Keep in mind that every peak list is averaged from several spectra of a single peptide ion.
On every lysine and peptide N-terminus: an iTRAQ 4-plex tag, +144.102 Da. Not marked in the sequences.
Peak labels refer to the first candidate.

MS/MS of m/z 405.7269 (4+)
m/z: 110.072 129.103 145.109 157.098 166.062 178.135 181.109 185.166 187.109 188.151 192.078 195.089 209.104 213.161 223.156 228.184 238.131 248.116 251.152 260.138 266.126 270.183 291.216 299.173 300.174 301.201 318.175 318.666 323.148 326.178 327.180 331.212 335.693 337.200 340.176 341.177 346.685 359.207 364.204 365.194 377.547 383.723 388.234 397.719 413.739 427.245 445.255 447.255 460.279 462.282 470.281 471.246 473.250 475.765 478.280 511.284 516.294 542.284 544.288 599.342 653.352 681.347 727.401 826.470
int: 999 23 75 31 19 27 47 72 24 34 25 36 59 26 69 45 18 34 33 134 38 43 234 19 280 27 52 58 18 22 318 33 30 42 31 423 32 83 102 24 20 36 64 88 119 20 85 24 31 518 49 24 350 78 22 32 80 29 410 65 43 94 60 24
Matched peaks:
mz,ion
291.22,y1 +K
462.28,y3 +GN
599.34,y4 +H
300.17,y4++
335.69,y5++ +A
727.40,y6 +G
364.20,y6++
826.47,y7 +V
413.74,y7++
470.28,y8++ +I
260.14,b1 +D
359.21,b2 +V
473.25,b3 +N
544.29,b4 +A
681.35,b5 +H
341.18,b5++
397.72,b6++ +I
447.26,b7++ +V
475.77,b8++ +G
511.28,b9++ +A
388.23,y2-NH3
653.35,y5-NH3
327.18,y5-NH3++
331.21,a2
445.26,a3
516.29,a4
129.10,internal-VG-CO
157.10,internal-VG
181.11,internal-AH-CO
185.17,internal-IV-CO
195.09,internal-HG
209.10,internal-AH
213.16,internal-IV
223.16,internal-HI-CO
251.15,internal-HI
266.13,internal-GAH
270.18,internal-IVG
323.15,internal-NAH
365.19,internal-VGAH
110.07,Imm-H
145.11,intact tag
Sequence: DVNAHIVGAHGNK, probability 99%
Mods: only the fixed ones
Molecular formula: C64[13C]6H114N22[15N]2O20
Monoisotopic mass: 1618.8783 Da
Explained intensity: 89%
Cleavages seen: 11 of 12
Order not fixed by the main ion series: G11-N12

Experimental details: The sample was obtained from Plasmodium falciparum. Fragmented by HCD.